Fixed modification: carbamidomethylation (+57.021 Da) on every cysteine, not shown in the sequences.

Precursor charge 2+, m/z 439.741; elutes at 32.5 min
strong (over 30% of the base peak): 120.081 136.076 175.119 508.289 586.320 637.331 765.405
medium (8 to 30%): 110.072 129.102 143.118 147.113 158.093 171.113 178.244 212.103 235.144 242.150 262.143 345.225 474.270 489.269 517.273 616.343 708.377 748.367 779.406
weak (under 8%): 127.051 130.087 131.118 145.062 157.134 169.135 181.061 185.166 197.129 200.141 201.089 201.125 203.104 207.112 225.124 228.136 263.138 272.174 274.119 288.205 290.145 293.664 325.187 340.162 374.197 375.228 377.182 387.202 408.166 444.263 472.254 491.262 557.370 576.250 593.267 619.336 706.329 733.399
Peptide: LGAEYGIR
Posterior probability: 0.50
Also possible: IGAEYGIR (prob. 0.50)
The sequence fits with Ile and with Leu.
Peaks accounted for for the leading candidate: 637.331: y5; 175.119: y1; 508.289: y4; 136.076: imm Y; 171.113: b2; 345.225: y3; 242.150: b3; 143.118: a2; 158.093: y1-NH3; 748.367: y7-NH3; 491.262: y4-NH3; 374.197: y7-H2O++; 288.205: y2

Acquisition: This sample is of Moorella thermoacetica ATCC 39073 origin. Conditions of this sample: strain: ATCC 39073. Proteolysis: trypsin. Acquisition: HCD on Orbitrap Fusion Lumos.